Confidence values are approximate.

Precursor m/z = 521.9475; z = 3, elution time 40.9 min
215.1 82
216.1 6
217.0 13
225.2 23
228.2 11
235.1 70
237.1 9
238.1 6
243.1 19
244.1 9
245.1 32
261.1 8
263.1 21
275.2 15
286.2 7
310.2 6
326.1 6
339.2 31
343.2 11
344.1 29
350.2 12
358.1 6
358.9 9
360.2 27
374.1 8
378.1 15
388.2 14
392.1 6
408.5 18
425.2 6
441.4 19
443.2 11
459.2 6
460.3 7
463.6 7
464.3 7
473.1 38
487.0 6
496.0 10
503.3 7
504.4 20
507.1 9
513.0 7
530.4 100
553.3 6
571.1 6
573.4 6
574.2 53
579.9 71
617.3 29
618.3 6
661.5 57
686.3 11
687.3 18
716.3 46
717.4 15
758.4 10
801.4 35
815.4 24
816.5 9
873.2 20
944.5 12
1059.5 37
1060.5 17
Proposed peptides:
1. ELYVDEVVNEVKK: very high, 99%
Modified residues: none; Molecular formula: C70H114N16O24; Matched intensity: 52%; Bond coverage: 10 of 12; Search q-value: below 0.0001; Organism: Bacillus subtilis; Measured neutral mass: 1562.821 Da
Marked peaks: a2 215.1, b2 243.1, y2 275.2, y6^2 358.9, y3 374.1, a3 378.1, b3-18 388.2, y7^2 408.5, y11^3 441.4, y8^2 473.1, y4 503.3, y9^2 530.4, y10^2 579.9, y5 617.3, y5 13C 618.3, y11^2 661.5, y6 716.3, y6 13C 717.4, y7 815.4, y7 13C 816.5, y8 944.5, y9 1059.5, y9 13C 1060.5

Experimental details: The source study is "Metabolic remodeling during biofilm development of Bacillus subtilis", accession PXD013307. Organism(s): Bacillus subtilis subsp. subtilis NCIB 3610 = ATCC 6051 = DSM 10. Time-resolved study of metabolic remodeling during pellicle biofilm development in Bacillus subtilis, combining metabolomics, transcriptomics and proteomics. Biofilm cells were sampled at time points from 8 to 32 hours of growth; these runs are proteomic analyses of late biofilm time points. Sample details: strain: NCIB 3610; material: pellicle biofilm cells; time: 28 h. Protease for the digest: trypsin. How were the ions fragmented? By HCD. Fragment m/z values are accurate only to about 0.5.